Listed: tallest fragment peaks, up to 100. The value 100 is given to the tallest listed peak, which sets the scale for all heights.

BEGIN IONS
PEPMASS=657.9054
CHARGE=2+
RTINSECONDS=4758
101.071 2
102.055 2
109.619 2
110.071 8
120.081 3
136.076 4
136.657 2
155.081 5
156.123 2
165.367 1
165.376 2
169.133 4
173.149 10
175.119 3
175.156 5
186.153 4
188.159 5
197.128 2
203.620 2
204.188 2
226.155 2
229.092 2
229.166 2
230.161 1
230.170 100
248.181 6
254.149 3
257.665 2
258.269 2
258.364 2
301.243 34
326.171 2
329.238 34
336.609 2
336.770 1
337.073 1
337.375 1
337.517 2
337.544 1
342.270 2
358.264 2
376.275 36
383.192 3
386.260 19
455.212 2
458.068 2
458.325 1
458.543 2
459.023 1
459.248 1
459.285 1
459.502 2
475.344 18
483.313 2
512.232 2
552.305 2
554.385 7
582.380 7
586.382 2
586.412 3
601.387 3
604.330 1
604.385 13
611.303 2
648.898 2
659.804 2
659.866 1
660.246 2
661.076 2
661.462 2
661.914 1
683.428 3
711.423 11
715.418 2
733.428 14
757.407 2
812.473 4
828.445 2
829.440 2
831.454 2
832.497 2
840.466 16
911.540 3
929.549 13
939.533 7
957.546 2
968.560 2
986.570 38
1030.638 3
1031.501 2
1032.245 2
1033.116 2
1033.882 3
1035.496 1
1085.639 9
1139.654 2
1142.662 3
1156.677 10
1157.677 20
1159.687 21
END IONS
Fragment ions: y_1+ +K(tmt) (376.28), y_2+ +V (475.34), y_3+ +E (604.39), y_4+ +E (733.43), y_5+ +V (832.50), y_6+ +P (929.55), y_7+ +G (986.57), b_1+ +(tmt)-V (329.24), b_2+ +G (386.26), b_3+ +P (483.31), b_4+ +V (582.38), b_5+ +E (711.42), b_6+ +E (840.47), b_7+ +V (939.53), y_4-H2O+ (715.42), y_6-H2O+ (911.54), y_7-H2O+ (968.56), a_1+ (301.24), a_2+ (358.26), a_4+ (554.39), a_5+ (683.43), a_6+ (812.47), precursor-H2O++ (648.90), int. GP (155.08), int. PV-CO (169.13), int. PV (197.13), int. GPV (254.15), int. PVE (326.17), int. GPVE (383.19), int. PVEE (455.21), Imm-E (102.06), tag ion (230.17)
Candidates:
  (tmt)-VGPVEEVK(tmt) - firm
Chemical formula: C54[13C]8H105N11[15N]2O17 | Calculated mass: 1313.7960 Da | Precursor error: +0.2 ppm | Cleavages seen: 7 of 7 | Neutral mass: 1313.796 Da | Order not fixed by the main ion series: none

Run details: Sample: Mus musculus. Sample details: material: primary lung fibroblasts; tmt channels: control, hypoosmotic, hyperosmotic, low temperature, high temperature (duplicates) mixed in one run. Digestion protease: trypsin. The instrument in this experiment was Q Exactive; ions were fragmented by HCD.